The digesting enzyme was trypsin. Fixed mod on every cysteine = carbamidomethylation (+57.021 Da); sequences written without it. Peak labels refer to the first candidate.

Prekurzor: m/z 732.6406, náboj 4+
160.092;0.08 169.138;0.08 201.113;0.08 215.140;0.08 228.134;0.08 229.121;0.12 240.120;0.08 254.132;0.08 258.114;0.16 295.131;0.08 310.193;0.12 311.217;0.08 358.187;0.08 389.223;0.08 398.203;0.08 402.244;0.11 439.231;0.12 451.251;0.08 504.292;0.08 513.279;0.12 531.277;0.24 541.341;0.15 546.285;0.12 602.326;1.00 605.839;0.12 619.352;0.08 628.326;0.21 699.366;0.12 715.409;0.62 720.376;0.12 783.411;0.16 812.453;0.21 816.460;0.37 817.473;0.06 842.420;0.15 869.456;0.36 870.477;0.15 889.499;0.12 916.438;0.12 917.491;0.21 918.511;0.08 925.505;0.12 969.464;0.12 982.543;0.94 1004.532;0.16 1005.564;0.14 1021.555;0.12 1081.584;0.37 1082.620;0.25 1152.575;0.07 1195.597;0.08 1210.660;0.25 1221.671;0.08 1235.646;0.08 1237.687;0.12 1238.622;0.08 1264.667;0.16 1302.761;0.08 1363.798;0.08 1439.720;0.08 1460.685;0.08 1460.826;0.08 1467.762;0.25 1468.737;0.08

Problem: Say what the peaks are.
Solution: internal-TI (215.140) | internal-NI (228.134) | internal-VE (229.121) | internal-EQ (258.114) | b6-NH3²⁺ (398.203) | y3 (402.244) | b3-NH3 (439.231) | y4-H2O (513.279) | y4 (531.277) | y5 (602.326) | b10²⁺ (605.839) | b5 (699.366) | y6 (715.409) | b6 (812.453) | y7 (816.460) | y7 M+1 (817.473) | b7 (869.456) | y8 (917.491) | b8 (982.543) | y9 (1004.532) | y18-NH3²⁺ (1021.555) | b9 (1081.584) | b10 (1210.660) | y11 (1264.667) | y12 (1363.798) | y13 (1460.826) | b12 (1467.762)

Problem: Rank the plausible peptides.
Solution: WLRDQIGIVEQEPVLFSTTIAENIR - 0.99

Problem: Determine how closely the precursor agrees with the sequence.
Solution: The theoretical m/z is 732.6461, which gives an error of -7.5 ppm.

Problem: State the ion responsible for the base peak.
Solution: Assignment for m/z 602.326: y5, i.e. the last 5 residues (AENIR), charge 1+.

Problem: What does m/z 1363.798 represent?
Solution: The identity of the m/z 1363.798 peak is y12: the last 12 residues (VLFSTTIAENIR), charge 1+.

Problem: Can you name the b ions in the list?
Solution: b5, b6, b7, b8, b9, b10 and b12.